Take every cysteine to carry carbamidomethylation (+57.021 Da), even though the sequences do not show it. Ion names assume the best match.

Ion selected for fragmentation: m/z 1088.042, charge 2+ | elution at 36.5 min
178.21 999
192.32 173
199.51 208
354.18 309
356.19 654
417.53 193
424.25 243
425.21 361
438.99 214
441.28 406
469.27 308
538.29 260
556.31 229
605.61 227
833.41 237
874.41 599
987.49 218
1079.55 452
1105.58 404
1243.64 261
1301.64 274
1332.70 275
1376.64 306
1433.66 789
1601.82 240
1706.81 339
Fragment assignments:
874.41 y8
987.49 y9
1376.64 y14
1433.66 y15
1706.81 y18
356.19 b5
469.27 b6
556.31 b7
1301.64 b16
538.29 b7-H2O
441.28 a6
Match: AIGGGLSSVGGGSSTIKYTTTSSS
How sure: 90%
Modified residues: none | Matched intensity: 48% | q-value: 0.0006

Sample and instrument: Derived from Mycolicibacterium smegmatis. The sample: material: cells; genotype: CarD-FLAG; treatment: anhydrotetracycline induction; dose: 1 ng/mL anhydrotetracycline; time: exponential phase (6 h); medium: Middlebrook 7H9 with 0.2% glycerol and 0.05% Tween 80; extract: anti-FLAG immunoprecipitation eluate. The proteins underwent trypsin digestion. Precursors were fragmented using HCD; instrument: Orbitrap Fusion Lumos.